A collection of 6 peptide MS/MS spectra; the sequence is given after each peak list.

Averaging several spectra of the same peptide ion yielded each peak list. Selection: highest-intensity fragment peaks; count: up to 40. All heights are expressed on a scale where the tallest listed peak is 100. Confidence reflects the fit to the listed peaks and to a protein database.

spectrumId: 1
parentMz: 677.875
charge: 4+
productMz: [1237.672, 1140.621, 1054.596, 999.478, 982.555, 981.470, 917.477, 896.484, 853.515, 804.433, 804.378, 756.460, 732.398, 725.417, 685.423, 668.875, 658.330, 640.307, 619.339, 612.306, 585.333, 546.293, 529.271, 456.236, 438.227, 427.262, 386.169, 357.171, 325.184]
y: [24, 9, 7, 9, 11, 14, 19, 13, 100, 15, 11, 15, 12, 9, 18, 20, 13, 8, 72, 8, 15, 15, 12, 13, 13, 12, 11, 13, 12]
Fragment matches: 853.515 -> y(8) | 619.339 -> y(12)²⁺ | 1237.672 -> y(12) | 668.875 -> y(13)²⁺ | 917.477 -> b(8) | 685.423 -> y(6) | 756.460 -> y(7) | 585.333 -> b(5) | 456.236 -> internal PSASL | 896.484 -> y(18)²⁺ | 325.184 -> internal PNL | 427.262 -> y(8)²⁺ | 732.398 -> b(6) | 529.271 -> internal PNLFG | 982.555 -> y(9) | 1140.621 -> y(11) | 725.417 -> y(14)²⁺
Candidates: {"LFPNLFGQPSASLVPSAEPAATRPLK": 0.90}
Order not shown by the fragments: L1-L5, G7-Q8, P9-S12, S16-A17, A21-K26

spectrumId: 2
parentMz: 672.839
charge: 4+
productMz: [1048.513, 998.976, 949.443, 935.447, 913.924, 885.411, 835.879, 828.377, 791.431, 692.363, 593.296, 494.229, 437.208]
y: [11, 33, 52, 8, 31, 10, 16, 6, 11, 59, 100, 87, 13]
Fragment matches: 593.296 -> y(5) | 494.229 -> y(4) | 692.363 -> y(6) | 949.443 -> b(17)²⁺ | 998.976 -> b(18)²⁺ | 913.924 -> b(16)²⁺ | 835.879 -> b(14)²⁺ | 437.208 -> y(3) | 1048.513 -> b(19)²⁺ | 791.431 -> y(7) | 885.411 -> b(15)²⁺
Candidates: {"IELKPGLYMEHDEDVGAVVVGFDR": 0.90}
Order not shown by the fragments: I1-D14, F22-R24

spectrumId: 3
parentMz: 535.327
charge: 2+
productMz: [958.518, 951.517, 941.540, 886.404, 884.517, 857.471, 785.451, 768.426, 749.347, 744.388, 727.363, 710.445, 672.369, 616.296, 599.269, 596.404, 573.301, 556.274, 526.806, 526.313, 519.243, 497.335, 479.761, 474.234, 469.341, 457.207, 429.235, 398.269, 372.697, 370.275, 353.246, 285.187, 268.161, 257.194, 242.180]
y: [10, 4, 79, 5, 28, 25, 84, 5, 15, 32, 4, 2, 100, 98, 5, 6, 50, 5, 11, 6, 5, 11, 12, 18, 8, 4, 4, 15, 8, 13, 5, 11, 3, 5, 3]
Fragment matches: 672.369 -> y(6) | 785.451 -> y(7) | 941.540 -> y(9) | 573.301 -> y(5) | 884.517 -> y(8) | 474.234 -> y(4) | 398.269 -> b(4) | 370.275 -> a(4) | 497.335 -> b(5) | 285.187 -> b(3) | 526.806 -> precursor-NH3²⁺ | 469.341 -> a(5) | 526.313 -> precursor-H2O²⁺ | 596.404 -> b(6) | 768.426 -> y(7)-NH3 | 556.274 -> y(5)-NH3 | 257.194 -> a(3) | 457.207 -> y(4)-NH3 | 268.161 -> b(3)-NH3 | 710.445 -> b(7)
Candidates: {"KGVIVVNNAR": 0.99}
Order not shown by the fragments: N8-R10

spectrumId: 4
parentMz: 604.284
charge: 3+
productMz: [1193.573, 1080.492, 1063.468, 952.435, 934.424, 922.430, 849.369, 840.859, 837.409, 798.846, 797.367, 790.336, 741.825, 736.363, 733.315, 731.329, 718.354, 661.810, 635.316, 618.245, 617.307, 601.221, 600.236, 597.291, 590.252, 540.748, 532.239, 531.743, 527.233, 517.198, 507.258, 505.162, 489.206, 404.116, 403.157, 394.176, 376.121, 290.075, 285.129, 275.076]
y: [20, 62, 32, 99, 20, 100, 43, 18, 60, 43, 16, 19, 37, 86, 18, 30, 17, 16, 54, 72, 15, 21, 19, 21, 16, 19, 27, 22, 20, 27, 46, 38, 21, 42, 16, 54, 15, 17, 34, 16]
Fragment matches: 952.435 -> y(8) | 736.363 -> y(6) | 618.245 -> b(5) | 1080.492 -> y(9) | 837.409 -> y(7) | 394.176 -> y(3) | 635.316 -> y(5) | 507.258 -> y(4) | 849.369 -> y(14)²⁺ | 798.846 -> y(13)²⁺ | 404.116 -> internal NC[Carbamidomethyl]E | 505.162 -> internal TNC[Carbamidomethyl]E | 741.825 -> y(12)²⁺ | 1063.468 -> y(9)-NH3 | 731.329 -> b(6) | 517.198 -> internal NC[Carbamidomethyl]EI | 532.239 -> y(9)-NH3²⁺ | 531.743 -> y(9)-H2O²⁺ | 597.291 -> y(10)²⁺ | 489.206 -> b(4) | 601.221 -> b(5)-NH3 | 1193.573 -> y(10) | 934.424 -> y(8)-H2O | 540.748 -> y(9)²⁺ | 790.336 -> y(13)-NH3²⁺ | 600.236 -> b(5)-H2O | 733.315 -> y(12)-NH3²⁺ | 840.859 -> y(14)-NH3²⁺ | 290.075 -> internal C[Carbamidomethyl]E | 718.354 -> y(6)-H2O | 661.810 -> y(11)²⁺ | 590.252 -> a(5) | 275.076 -> internal NC[Carbamidomethyl] | 403.157 -> internal C[Carbamidomethyl]EI | 376.121 -> internal TNC[Carbamidomethyl] | 617.307 -> y(5)-H2O
Candidates: {"ITNC[Carbamidomethyl]EIQDTTQIHTH": 0.99}
Order not shown by the fragments: H13-H15

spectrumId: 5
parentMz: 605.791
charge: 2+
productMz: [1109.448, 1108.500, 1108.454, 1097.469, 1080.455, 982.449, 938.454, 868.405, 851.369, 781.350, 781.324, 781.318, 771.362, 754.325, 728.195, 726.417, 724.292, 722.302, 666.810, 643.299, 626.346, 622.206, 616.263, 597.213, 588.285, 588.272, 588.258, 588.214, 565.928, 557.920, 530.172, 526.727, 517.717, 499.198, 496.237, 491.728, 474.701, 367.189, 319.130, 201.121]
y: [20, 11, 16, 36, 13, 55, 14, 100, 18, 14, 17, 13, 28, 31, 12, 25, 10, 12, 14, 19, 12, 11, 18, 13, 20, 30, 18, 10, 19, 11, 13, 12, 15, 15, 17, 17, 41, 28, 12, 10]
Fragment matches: 868.405 -> y(7) | 982.449 -> y(8) | 1097.469 -> y(9) | 754.325 -> y(6)-NH3 | 367.189 -> y(3) | 771.362 -> y(6) | 643.299 -> y(5) | 851.369 -> y(7)-NH3 | 496.237 -> y(4) | 491.728 -> y(8)²⁺ | 1080.455 -> y(9)-NH3 | 722.302 -> internal PQFEGY | 201.121 -> a(2)
Candidates: {"IDNPQFEGYK": 0.99}
Order not shown by the fragments: G8-K10

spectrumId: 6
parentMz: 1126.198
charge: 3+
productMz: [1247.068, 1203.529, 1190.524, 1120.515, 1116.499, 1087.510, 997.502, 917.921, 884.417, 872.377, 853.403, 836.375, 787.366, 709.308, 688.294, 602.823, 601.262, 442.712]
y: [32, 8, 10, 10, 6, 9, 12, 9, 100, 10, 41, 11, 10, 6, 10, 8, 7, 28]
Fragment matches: 884.417 -> y(8) | 853.403 -> y(17)²⁺ | 1247.068 -> b(25)²⁺ | 442.712 -> y(8)²⁺ | 997.502 -> y(9) | 836.375 -> b(16)²⁺ | 872.377 -> b(9) | 1120.515 -> precursor-NH3³⁺ | 787.366 -> y(7) | 1190.524 -> b(24)²⁺ | 688.294 -> b(7) | 1087.510 -> y(21)²⁺ | 917.921 -> y(18)²⁺ | 1203.529 -> b(12) | 601.262 -> b(6) | 1116.499 -> b(11)
Candidates: {"HVSGGYSPSPFSPELEPN[Deamidated]GGDGPILPPPTEMGR": 0.90}
Order not shown by the fragments: H1-Y6, P8-S9, P10-F11, P13-L15, P17-I24, P27-R33

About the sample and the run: Sample source (organism): Zea mays. Method used for fragmentation: CID.